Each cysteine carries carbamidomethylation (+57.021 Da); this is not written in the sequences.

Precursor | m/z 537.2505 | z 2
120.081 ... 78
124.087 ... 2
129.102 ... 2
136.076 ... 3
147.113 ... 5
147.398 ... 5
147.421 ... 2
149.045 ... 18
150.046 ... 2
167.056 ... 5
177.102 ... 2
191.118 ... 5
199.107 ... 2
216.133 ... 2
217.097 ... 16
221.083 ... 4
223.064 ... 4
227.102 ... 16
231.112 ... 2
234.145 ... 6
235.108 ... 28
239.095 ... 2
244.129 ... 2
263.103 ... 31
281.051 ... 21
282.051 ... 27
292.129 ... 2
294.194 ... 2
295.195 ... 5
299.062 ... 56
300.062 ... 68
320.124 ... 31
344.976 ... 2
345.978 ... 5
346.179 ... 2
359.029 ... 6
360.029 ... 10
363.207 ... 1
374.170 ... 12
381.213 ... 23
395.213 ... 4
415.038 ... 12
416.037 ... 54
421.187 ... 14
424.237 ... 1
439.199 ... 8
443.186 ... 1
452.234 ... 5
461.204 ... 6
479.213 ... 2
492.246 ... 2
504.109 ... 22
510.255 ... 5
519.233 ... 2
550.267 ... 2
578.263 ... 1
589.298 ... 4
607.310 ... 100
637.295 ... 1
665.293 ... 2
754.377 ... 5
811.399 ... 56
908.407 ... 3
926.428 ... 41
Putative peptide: FDGFPEFSK
Certainty: 99%
Other candidates: nothing close
PTMs: none | Calculated mass: 1072.4866 Da | Precursor mass error: -0.1 ppm | Backbone bonds with an ion: 8 of 8 | Order taken from the database: none
Ions assigned:
607.310,y5
120.081,Imm-F
811.399,y7
926.428,y8
320.124,b3
263.103,b2
235.108,a2
381.213,y3
227.102,internal PE
374.170,internal FPE
461.204,internal PEFS
234.145,y2
754.377,y6
510.255,y4
147.113,y1
589.298,y5-H2O
908.407,y8-H2O
129.102,y1-H2O
492.246,y4-H2O
292.129,a3
199.107,internal PE-CO
216.133,y2-H2O
363.207,y3-H2O

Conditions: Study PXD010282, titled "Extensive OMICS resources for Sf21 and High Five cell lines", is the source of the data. Species in the dataset: Spodoptera frugiperda and Trichoplusia ni. The sample: strain: High Five; material: cells; extract: tryptic peptides, high pH reversed-phase prefractionated; method: MaxQuant Andromeda peak list, HCD FTMS. Proteins were proteolysed with trypsin. Multiply charged fragments may be listed at their singly charged m/z, since the data were charge-deconvoluted.